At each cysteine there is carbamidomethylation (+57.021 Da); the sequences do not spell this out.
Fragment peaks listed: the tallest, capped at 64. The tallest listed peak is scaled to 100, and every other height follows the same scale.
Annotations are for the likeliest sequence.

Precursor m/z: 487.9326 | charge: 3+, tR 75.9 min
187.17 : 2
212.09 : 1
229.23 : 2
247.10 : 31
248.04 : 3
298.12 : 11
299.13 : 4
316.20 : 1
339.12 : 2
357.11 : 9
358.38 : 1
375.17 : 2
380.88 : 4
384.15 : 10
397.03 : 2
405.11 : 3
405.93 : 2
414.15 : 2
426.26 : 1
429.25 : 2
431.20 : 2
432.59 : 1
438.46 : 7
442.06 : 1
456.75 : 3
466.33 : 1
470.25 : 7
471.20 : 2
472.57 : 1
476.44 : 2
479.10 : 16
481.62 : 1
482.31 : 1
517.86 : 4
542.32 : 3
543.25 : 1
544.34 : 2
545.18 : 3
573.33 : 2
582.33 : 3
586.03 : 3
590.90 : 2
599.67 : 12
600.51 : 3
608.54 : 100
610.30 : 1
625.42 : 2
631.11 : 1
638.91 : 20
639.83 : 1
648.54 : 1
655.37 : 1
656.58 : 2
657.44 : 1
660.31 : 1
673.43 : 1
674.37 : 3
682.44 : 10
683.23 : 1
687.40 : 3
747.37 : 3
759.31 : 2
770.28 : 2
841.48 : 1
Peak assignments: [(674.37, "b6"), (470.25, "y4-H2O"), (542.32, "y5-NH3"), (479.10, "b9-H2O++"), (247.10, "y2 or b2"), (357.11, "b3-H2O or y3-H2O"), (608.54, "y11++ or b11++"), (471.20, "y4-H2O isotope"), (543.25, "y5-NH3 isotope")]
Possible identities:
#1 DMKVSLKTALQPM 0.99
Modified residues: none | Chemical formula: C63H112N16O19S2 | Calculated monoisotopic mass: 1460.7731 Da | Matched intensity: 50% | Precursor neutral mass: 1460.776 Da | Termini: one end was not made by the enzyme | Order taken from the database: D1-L6, K7-M13

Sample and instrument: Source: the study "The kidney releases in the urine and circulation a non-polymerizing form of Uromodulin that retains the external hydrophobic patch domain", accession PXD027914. Sample source (organism): Homo sapiens. The sample: method: Orbitrap Fusion Lumos, chymotrypsin digest, CID. The digesting enzyme was chymotrypsin. Dissociation method: CID. Fragment masses are of low resolution, good to about 0.5 m/z.